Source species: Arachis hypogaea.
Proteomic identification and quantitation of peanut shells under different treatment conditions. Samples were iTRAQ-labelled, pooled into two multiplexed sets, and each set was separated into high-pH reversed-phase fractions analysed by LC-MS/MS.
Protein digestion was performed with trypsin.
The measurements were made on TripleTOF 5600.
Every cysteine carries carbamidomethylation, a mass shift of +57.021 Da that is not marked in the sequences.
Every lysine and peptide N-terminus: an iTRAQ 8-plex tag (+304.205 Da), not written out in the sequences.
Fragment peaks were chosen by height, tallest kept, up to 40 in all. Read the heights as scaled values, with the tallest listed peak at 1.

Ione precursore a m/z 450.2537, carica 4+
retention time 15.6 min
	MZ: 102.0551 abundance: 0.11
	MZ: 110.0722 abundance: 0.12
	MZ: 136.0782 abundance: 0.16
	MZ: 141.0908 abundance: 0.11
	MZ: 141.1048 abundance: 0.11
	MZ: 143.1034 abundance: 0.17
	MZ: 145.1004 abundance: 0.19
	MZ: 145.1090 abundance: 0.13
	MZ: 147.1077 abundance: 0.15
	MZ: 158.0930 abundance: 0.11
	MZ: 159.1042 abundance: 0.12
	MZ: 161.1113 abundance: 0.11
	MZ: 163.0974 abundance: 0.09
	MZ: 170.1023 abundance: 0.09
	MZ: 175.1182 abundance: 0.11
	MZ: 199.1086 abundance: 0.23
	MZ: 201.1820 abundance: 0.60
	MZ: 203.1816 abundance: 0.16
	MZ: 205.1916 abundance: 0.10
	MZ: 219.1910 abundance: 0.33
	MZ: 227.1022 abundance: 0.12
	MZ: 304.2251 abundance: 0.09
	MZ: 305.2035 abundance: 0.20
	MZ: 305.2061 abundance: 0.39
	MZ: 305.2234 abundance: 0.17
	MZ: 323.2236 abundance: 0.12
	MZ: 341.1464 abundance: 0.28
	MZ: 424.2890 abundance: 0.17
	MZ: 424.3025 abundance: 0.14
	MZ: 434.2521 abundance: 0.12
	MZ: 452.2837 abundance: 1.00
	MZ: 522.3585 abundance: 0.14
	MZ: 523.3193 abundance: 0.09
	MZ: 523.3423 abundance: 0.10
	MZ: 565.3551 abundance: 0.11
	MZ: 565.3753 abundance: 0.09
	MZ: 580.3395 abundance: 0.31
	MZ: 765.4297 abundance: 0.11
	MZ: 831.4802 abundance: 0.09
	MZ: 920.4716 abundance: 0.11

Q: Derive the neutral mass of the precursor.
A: Applying (m/z − 1.00728) × 4 yields 1796.986 Da.

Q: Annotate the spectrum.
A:
y2: 565.3551
y4: 765.4297
b1: 452.2837
b2: 580.3395
b5: 920.4716
a1: 424.2890
immonium E: 102.0551

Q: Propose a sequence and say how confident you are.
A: FQPENLEANK, probability 0.98

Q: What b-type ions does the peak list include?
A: b1, b2 and b5.